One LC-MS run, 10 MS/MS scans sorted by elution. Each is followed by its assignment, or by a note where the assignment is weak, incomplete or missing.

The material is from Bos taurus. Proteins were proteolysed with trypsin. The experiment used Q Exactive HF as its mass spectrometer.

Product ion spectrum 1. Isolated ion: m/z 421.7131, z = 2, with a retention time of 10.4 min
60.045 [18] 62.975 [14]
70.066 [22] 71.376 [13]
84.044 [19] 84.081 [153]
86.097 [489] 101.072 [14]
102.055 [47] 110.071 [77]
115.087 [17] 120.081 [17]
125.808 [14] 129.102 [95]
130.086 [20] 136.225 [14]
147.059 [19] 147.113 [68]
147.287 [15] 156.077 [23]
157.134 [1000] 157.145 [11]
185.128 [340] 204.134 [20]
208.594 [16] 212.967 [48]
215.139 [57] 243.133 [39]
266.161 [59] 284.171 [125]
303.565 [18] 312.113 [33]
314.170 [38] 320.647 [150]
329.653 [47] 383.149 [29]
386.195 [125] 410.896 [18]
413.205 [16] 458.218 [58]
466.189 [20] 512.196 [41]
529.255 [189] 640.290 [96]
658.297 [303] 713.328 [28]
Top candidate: ALEAC[Propionamide]HK - 99%
Modifications: propionamide on C5; Organism: Bos taurus
Peak identities:
60.045 [18][?] 62.975 [14][?]
70.066 [22][?] 71.376 [13][?]
84.044 [19][immonium E-18] 84.081 [153][immonium K-17]
86.097 [489][immonium L/I] 101.072 [14][?]
102.055 [47][immonium E] 110.071 [77][immonium H]
115.087 [17][?] 120.081 [17][?]
125.808 [14][?] 129.102 [95][y1-18]
130.086 [20][y1-17] 136.225 [14][?]
147.059 [19][?] 147.113 [68][y1]
147.287 [15][?] 156.077 [23][?]
157.134 [1000][a2] 157.145 [11][?]
185.128 [340][b2] 204.134 [20][?]
208.594 [16][?] 212.967 [48][?]
215.139 [57][int. LE-28] 243.133 [39][int. LE]
266.161 [59][y2-18] 284.171 [125][y2]
303.565 [18][?] 312.113 [33][int. C[Propionamide]H]
314.170 [38][b3] 320.647 [150][y5-18^2]
329.653 [47][y5^2] 383.149 [29][int. AC[Propionamide]H]
386.195 [125][y6^2] 410.896 [18][?]
413.205 [16][?] 458.218 [58][y3]
466.189 [20][?] 512.196 [41][int. EAC[Propionamide]H]
529.255 [189][y4] 640.290 [96][y5-18]
658.297 [303][y5] 713.328 [28][?]

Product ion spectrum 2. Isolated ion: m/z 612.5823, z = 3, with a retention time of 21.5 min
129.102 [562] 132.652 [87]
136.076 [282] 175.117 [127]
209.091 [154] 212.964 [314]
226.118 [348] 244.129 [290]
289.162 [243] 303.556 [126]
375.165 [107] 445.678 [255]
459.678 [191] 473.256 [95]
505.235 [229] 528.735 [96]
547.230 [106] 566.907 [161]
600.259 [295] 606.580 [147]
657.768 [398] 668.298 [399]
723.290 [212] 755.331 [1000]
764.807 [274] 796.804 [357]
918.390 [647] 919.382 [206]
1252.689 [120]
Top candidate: DKM[Oxidation]MN[Deamidated]GSHYSYSENR - 80%; else DKMM[Oxidation]N[Deamidated]GSHYSYSENR - 20%
The doubt is over which residue is modified.
Organism: Bos taurus
Peak identities (top candidate):
129.102 [562][?] 132.652 [87][?]
136.076 [282][immonium Y] 175.117 [127][y1]
209.091 [154][?] 212.964 [314][?]
226.118 [348][b2-18] 244.129 [290][b2]
289.162 [243][y2] 303.556 [126][?]
375.165 [107][?] 445.678 [255][?]
459.678 [191][b8^2] 473.256 [95][?]
505.235 [229][y4] 528.735 [96][?]
547.230 [106][?] 566.907 [161][?]
600.259 [295][y10^2] 606.580 [147][precursor-18^3]
657.768 [398][y11^2] 668.298 [399][y5]
723.290 [212][y12^2] 755.331 [1000][y6]
764.807 [274][y13-64^2] 796.804 [357][y13^2]
918.390 [647][y7] 919.382 [206][?]
1252.689 [120][?]

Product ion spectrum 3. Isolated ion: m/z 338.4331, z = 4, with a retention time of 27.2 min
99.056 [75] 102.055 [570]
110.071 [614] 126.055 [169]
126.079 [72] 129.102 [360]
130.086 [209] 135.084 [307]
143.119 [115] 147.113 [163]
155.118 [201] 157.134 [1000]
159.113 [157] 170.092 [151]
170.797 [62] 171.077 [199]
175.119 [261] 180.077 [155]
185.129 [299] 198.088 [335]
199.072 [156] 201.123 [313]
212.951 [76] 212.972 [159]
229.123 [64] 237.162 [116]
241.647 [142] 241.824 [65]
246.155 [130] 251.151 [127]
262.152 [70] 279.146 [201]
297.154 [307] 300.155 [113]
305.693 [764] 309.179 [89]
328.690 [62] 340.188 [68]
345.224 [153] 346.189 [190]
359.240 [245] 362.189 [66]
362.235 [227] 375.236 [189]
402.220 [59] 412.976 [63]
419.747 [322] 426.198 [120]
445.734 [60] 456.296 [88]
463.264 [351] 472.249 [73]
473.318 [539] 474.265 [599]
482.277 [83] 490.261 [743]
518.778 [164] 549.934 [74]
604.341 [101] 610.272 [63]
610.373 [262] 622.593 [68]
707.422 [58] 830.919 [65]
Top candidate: QSVE[Dehydrated]SDIHGLRK - 60%; else QS[Dehydrated]VESDIHGLRK - 25%
The doubt is over which residue is modified.
Organism: Bos taurus
Peak identities (top candidate):
99.056 [75][?] 102.055 [570][?]
110.071 [614][immonium H] 126.055 [169][?]
126.079 [72][?] 129.102 [360][y1-18]
130.086 [209][y1-17] 135.084 [307][?]
143.119 [115][?] 147.113 [163][y1]
155.118 [201][?] 157.134 [1000][?]
159.113 [157][?] 170.092 [151][?]
170.797 [62][?] 171.077 [199][?]
175.119 [261][?] 180.077 [155][?]
185.129 [299][?] 198.088 [335][b2-18]
199.072 [156][b2-17] 201.123 [313][?]
212.951 [76][?] 212.972 [159][?]
229.123 [64][?] 237.162 [116][y4^2]
241.647 [142][?] 241.824 [65][y6^3]
246.155 [130][?] 251.151 [127][?]
262.152 [70][?] 279.146 [201][?]
297.154 [307][b3-18] 300.155 [113][?]
305.693 [764][y5^2] 309.179 [89][y8^3]
328.690 [62][?] 340.188 [68][?]
345.224 [153][?] 346.189 [190][y9^3]
359.240 [245][?] 362.189 [66][?]
362.235 [227][y6^2] 375.236 [189][?]
402.220 [59][?] 412.976 [63][?]
419.747 [322][y7^2] 426.198 [120][b4]
445.734 [60][?] 456.296 [88][y4-17]
463.264 [351][y8^2] 472.249 [73][?]
473.318 [539][y4] 474.265 [599][?]
482.277 [83][?] 490.261 [743][?]
518.778 [164][y9^2] 549.934 [74][?]
604.341 [101][?] 610.272 [63][?]
610.373 [262][y5] 622.593 [68][?]
707.422 [58][?] 830.919 [65][?]

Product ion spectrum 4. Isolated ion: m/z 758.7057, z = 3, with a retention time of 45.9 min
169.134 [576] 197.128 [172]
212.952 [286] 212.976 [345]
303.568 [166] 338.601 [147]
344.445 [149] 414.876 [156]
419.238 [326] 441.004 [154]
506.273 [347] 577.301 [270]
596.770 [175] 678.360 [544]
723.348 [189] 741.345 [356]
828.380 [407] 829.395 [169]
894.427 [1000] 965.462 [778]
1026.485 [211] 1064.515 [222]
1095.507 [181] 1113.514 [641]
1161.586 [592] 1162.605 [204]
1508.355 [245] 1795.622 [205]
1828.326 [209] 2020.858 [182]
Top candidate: E[Methyl]SARPADSPTSPVASETASPFR - 30%
Peak identities:
169.134 [576][int. PV-28] 197.128 [172][int. PV]
212.952 [286][?] 212.976 [345][?]
303.568 [166][?] 338.601 [147][?]
344.445 [149][?] 414.876 [156][?]
419.238 [326][y3] 441.004 [154][?]
506.273 [347][y4] 577.301 [270][y5]
596.770 [175][?] 678.360 [544][y6]
723.348 [189][b7-18] 741.345 [356][b7]
828.380 [407][b8] 829.395 [169][?]
894.427 [1000][y8] 965.462 [778][y9]
1026.485 [211][b10] 1064.515 [222][?]
1095.507 [181][b11-18] 1113.514 [641][b11]
1161.586 [592][y11] 1162.605 [204][?]
1508.355 [245][?] 1795.622 [205][?]
1828.326 [209][?] 2020.858 [182][?]

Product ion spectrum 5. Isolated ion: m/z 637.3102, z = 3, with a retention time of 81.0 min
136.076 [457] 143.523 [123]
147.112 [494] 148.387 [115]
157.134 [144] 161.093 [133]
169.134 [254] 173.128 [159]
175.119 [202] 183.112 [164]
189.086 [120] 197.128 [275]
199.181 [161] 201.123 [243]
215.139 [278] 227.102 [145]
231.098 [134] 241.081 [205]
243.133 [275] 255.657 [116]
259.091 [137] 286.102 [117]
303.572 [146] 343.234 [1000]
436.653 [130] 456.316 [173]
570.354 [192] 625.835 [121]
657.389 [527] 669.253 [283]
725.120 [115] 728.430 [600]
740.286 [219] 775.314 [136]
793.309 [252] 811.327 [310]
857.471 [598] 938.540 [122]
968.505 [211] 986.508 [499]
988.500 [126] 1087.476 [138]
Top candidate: TSDFW[Dioxidation]AALEEASNLPVK - 85%
Modifications: dioxidation on W5; Organism: Bos taurus
Peak identities:
136.076 [457][?] 143.523 [123][?]
147.112 [494][y1] 148.387 [115][?]
157.134 [144][?] 161.093 [133][a2]
169.134 [254][int. PV-28] 173.128 [159][?]
175.119 [202][?] 183.112 [164][?]
189.086 [120][b2] 197.128 [275][int. PV]
199.181 [161][?] 201.123 [243][?]
215.139 [278][int. LE-28] 227.102 [145][?]
231.098 [134][int. EE-28] 241.081 [205][int. EE-18]
243.133 [275][int. LE] 255.657 [116][?]
259.091 [137][int. EE] 286.102 [117][b3-18]
303.572 [146][?] 343.234 [1000][y3]
436.653 [130][?] 456.316 [173][y4]
570.354 [192][y5] 625.835 [121][?]
657.389 [527][y6] 669.253 [283][b5]
725.120 [115][?] 728.430 [600][y7]
740.286 [219][b6] 775.314 [136][?]
793.309 [252][b7-18] 811.327 [310][b7]
857.471 [598][y8] 938.540 [122][?]
968.505 [211][y9-18] 986.508 [499][y9]
988.500 [126][?] 1087.476 [138][?]

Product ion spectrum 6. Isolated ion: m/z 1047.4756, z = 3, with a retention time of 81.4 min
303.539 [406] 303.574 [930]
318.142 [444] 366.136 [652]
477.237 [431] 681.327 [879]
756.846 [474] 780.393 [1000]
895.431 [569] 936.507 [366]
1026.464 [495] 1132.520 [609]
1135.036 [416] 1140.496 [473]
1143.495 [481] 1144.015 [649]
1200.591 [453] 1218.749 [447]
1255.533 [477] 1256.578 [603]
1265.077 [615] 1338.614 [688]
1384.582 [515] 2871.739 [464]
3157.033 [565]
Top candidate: FSTEFELQQLEEFKEN[Deamidated]NMDVGFGSGTR - 80%; else FSTEFELQQLEEFKENN[Deamidated]MDVGFGSGTR - 10%
The doubt is over which residue is modified.
Organism: Bos taurus
Peak identities (top candidate):
303.539 [406][?] 303.574 [930][?]
318.142 [444][b3-18] 366.136 [652][?]
477.237 [431][y5] 681.327 [879][y7]
756.846 [474][y14^2] 780.393 [1000][y8]
895.431 [569][y9] 936.507 [366][?]
1026.464 [495][y10] 1132.520 [609][?]
1135.036 [416][?] 1140.496 [473][y11]
1143.495 [481][?] 1144.015 [649][y20^2]
1200.591 [453][?] 1218.749 [447][?]
1255.533 [477][y12] 1256.578 [603][y22-17^2]
1265.077 [615][y22^2] 1338.614 [688][y23^2]
1384.582 [515][y13] 2871.739 [464][?]
3157.033 [565][?]

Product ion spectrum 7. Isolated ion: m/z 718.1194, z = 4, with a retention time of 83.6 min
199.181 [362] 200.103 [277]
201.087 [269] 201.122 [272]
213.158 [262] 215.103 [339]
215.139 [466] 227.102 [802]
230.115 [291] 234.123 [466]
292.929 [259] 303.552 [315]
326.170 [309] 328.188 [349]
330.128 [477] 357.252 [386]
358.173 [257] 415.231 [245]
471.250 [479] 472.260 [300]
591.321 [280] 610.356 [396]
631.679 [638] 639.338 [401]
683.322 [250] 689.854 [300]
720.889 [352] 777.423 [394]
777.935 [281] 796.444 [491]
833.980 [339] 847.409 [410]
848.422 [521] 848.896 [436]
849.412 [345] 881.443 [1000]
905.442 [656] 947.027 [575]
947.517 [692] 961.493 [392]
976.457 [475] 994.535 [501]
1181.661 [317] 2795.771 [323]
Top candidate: TLNFNAEGEPELLM[Oxidation]LAN[Deamidated]WRPAQPLK - 45%; else TLNFNAEGEPELLM[Oxidation]LANWRPAQ[Deamidated]PLK - 25%; else TLN[Deamidated]FNAEGEPELLM[Oxidation]LANWRPAQPLK - 5%
The doubt is over which residue is modified.
Peak identities (top candidate):
199.181 [362][?] 200.103 [277][?]
201.087 [269][?] 201.122 [272][?]
213.158 [262][?] 215.103 [339][?]
215.139 [466][b2] 227.102 [802][?]
230.115 [291][?] 234.123 [466][?]
292.929 [259][?] 303.552 [315][?]
326.170 [309][?] 328.188 [349][?]
330.128 [477][?] 357.252 [386][y3]
358.173 [257][?] 415.231 [245][?]
471.250 [479][?] 472.260 [300][?]
591.321 [280][y10^2] 610.356 [396][?]
631.679 [638][?] 639.338 [401][?]
683.322 [250][?] 689.854 [300][?]
720.889 [352][?] 777.423 [394][?]
777.935 [281][y13^2] 796.444 [491][?]
833.980 [339][?] 847.409 [410][b8]
848.422 [521][?] 848.896 [436][?]
849.412 [345][?] 881.443 [1000][?]
905.442 [656][?] 947.027 [575][?]
947.517 [692][y16^2] 961.493 [392][?]
976.457 [475][b9] 994.535 [501][?]
1181.661 [317][y10] 2795.771 [323][?]

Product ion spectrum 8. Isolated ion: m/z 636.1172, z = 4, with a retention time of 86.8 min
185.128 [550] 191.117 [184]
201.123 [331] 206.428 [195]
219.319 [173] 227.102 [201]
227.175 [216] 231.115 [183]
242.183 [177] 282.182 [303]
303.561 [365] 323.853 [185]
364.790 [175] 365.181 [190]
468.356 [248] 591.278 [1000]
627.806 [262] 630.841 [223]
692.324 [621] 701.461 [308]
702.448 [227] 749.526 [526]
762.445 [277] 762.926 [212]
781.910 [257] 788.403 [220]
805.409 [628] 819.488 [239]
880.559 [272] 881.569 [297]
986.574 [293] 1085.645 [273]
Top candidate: KILIPALMVTAEKDLVLTPEMSK picked at isotope +1 - 90%
Modifications: none; Organism: Bos taurus
Peak identities:
185.128 [550][int. AL] 191.117 [184][?]
201.123 [331][int. VT] 206.428 [195][?]
219.319 [173][?] 227.102 [201][int. PE]
227.175 [216][int. IL] 231.115 [183][int. MV]
242.183 [177][b2] 282.182 [303][int. IPA]
303.561 [365][?] 323.853 [185][?]
364.790 [175][?] 365.181 [190][y3]
468.356 [248][b4] 591.278 [1000][y5]
627.806 [262][?] 630.841 [223][y11^2]
692.324 [621][y6] 701.461 [308][?]
702.448 [227][?] 749.526 [526][b7]
762.445 [277][b14^2] 762.926 [212][?]
781.910 [257][?] 788.403 [220][?]
805.409 [628][y7] 819.488 [239][?]
880.559 [272][b8] 881.569 [297][b8+i]
986.574 [293][?] 1085.645 [273][?]

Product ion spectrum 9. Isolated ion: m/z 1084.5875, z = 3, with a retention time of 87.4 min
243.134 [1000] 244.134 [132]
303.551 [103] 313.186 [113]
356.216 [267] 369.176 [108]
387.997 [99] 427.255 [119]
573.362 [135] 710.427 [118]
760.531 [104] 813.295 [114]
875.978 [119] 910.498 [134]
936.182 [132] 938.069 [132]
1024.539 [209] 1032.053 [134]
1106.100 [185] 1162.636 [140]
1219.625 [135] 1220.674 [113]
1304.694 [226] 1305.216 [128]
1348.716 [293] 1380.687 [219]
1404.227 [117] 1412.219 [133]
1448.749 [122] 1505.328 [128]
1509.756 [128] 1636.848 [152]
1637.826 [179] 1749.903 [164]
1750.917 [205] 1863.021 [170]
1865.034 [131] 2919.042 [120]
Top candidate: LELAQSGLDLFTVLLQQNELNAEHTALLR picked at isotope +2 - 80%; else LELAQSGLDLFTVLLQQN[Deamidated]ELNAEHTALLR picked at isotope +1 - 5%
The 1 Da shift has two readings: isotope or deamidation.
Organism: Bos taurus
Peak identities (top candidate):
243.134 [1000][b2] 244.134 [132][?]
303.551 [103][?] 313.186 [113][int. LAQ]
356.216 [267][b3] 369.176 [108][?]
387.997 [99][?] 427.255 [119][b4]
573.362 [135][y5] 710.427 [118][y6]
760.531 [104][?] 813.295 [114][?]
875.978 [119][?] 910.498 [134][y8]
936.182 [132][?] 938.069 [132][?]
1024.539 [209][y9] 1032.053 [134][y18^2]
1106.100 [185][?] 1162.636 [140][?]
1219.625 [135][y21^2] 1220.674 [113][?]
1304.694 [226][y23^2] 1305.216 [128][?]
1348.716 [293][?] 1380.687 [219][b25-18^2]
1404.227 [117][?] 1412.219 [133][y25^2]
1448.749 [122][?] 1505.328 [128][?]
1509.756 [128][?] 1636.848 [152][y14]
1637.826 [179][?] 1749.903 [164][y15]
1750.917 [205][y15+i] 1863.021 [170][y16]
1865.034 [131][?] 2919.042 [120][?]

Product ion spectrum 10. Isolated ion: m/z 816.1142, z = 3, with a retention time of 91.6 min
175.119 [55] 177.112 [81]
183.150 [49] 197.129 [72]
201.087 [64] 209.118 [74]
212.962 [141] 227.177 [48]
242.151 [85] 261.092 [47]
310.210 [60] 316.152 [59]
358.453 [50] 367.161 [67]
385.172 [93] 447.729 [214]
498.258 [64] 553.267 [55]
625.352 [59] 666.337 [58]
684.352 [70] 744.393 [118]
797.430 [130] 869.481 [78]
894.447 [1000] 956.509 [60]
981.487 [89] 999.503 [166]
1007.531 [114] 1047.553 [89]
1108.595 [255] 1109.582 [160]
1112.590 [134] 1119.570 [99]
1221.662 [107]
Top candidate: EALQELLSDIIITLP[Oxidation]M[Oxidation]LQFAR - 70%
Peak identities:
175.119 [55][y1] 177.112 [81][?]
183.150 [49][?] 197.129 [72][?]
201.087 [64][b2] 209.118 [74][?]
212.962 [141][?] 227.177 [48][int. LL]
242.151 [85][int. LQ] 261.092 [47][int. P[Oxidation]M[Oxidation]]
310.210 [60][?] 316.152 [59][int. LSD]
358.453 [50][?] 367.161 [67][?]
385.172 [93][?] 447.729 [214][y7^2]
498.258 [64][?] 553.267 [55][b5-18]
625.352 [59][?] 666.337 [58][b6-18]
684.352 [70][b6] 744.393 [118][?]
797.430 [130][b7] 869.481 [78][?]
894.447 [1000][y7] 956.509 [60][?]
981.487 [89][b9-18] 999.503 [166][b9]
1007.531 [114][y8] 1047.553 [89][?]
1108.595 [255][y9] 1109.582 [160][?]
1112.590 [134][b10] 1119.570 [99][?]
1221.662 [107][y10]